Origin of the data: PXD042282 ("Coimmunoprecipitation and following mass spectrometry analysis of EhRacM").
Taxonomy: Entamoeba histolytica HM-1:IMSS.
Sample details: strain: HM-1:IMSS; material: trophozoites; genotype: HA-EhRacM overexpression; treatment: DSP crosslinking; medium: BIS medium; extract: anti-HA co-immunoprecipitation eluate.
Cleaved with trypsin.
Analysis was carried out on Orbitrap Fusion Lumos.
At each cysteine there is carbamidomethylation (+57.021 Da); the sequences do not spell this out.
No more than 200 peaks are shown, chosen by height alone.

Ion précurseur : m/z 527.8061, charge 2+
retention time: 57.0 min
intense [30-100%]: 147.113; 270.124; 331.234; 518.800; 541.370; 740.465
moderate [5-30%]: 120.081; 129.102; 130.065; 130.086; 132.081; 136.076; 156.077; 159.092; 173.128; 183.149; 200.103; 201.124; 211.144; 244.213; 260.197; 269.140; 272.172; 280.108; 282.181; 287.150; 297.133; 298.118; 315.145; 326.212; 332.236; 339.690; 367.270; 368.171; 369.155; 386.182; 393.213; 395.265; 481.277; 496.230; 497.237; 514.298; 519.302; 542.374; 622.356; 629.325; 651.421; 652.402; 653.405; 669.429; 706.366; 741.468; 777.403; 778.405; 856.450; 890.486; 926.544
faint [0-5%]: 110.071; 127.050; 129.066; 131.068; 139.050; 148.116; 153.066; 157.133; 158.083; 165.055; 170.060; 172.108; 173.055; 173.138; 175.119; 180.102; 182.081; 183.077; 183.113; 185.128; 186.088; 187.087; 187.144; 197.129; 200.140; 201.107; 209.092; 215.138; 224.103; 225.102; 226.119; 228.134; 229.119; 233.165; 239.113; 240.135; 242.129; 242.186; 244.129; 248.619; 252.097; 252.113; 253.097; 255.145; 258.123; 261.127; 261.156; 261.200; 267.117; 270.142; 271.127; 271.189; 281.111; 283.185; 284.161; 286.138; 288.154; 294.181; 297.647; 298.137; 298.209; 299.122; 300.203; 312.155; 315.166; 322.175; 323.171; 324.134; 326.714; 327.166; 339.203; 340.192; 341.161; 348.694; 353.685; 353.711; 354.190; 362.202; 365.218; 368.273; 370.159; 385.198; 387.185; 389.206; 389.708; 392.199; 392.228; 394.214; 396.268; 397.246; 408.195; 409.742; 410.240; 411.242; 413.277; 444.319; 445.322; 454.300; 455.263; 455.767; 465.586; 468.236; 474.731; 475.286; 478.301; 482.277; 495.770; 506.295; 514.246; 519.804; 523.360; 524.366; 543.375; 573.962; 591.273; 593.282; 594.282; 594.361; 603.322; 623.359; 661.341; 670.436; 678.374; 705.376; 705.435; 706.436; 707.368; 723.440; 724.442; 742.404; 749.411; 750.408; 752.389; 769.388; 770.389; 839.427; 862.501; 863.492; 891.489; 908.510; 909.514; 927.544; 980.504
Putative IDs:
1) QWAQPIALK (prob. 99%)
PTMs: none
Elemental formula: C50H79N13O12
Precursor mass error: +0.5 ppm
Explained intensity: 64%
Backbone bonds with an ion: 8 of 8
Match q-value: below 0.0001
Stretches of unproven order: none
Ion assignments:
y1: 147.113
y2: 260.197
y3: 331.234
y4: 444.319
y5: 541.370
y5^2+: 271.189
y6: 669.429
y7: 740.465
y8: 926.544
b2: 315.145
b3: 386.182
y1-H2O: 129.102
y1-NH3: 130.086
y2-H2O: 242.186
y6-NH3: 652.402
y7-NH3: 723.440
y8-NH3^2+: 455.263
b2-H2O: 297.133
b2-NH3: 298.118
b3-H2O: 368.171
b3-NH3: 369.155
b4-H2O: 496.230
b5-H2O: 593.282
b6-H2O: 706.366
b7-H2O: 777.403
b8-H2O: 890.486
a2: 287.150
p-H2O^2+: 518.800
int IA-CO: 157.133
int AQ-CO: 172.108
int PI-CO: 183.149
int IA: 185.128
int AQ: 200.103
int PI: 211.144
int QP: 226.119
int WA: 258.123
int PIA: 282.181
int QPI: 339.203
int PIAL: 395.265
int AQPI: 410.240
W immonium: 159.092
y1 isotope: 148.116
int AQ isotope: 201.107
y2 isotope: 261.200
int PIA isotope: 283.185
a2 isotope: 288.154
b2-H2O isotope: 298.137
b2-NH3 isotope: 299.122
y3 isotope: 332.236
b3-NH3 isotope: 370.159
b3 isotope: 387.185
int PIAL isotope: 396.268
int AQPI isotope: 411.242
y4 isotope: 445.322
y8-NH3^2+ isotope: 455.767
b4-H2O isotope: 497.237
p-H2O^2+ isotope: 519.302
p-H2O^2+ 2nd isotope: 519.804
y5 isotope: 542.374
y5 2nd isotope: 543.375
b5-H2O isotope: 594.282
y6-NH3 isotope: 653.405
y6 isotope: 670.436
b6-H2O isotope: 707.368
y7-NH3 isotope: 724.442
y7 isotope: 741.468
b7-H2O isotope: 778.405
b8-H2O isotope: 891.489
y8 isotope: 927.544
Apparently also in the isolation window: SINIDLEPR, 2+, precursor 528.79. Ions: y1 175.119, b2 201.124, y2 272.172, b3 315.166, y4 514.298, y5 629.325, y6 742.404, y7 856.450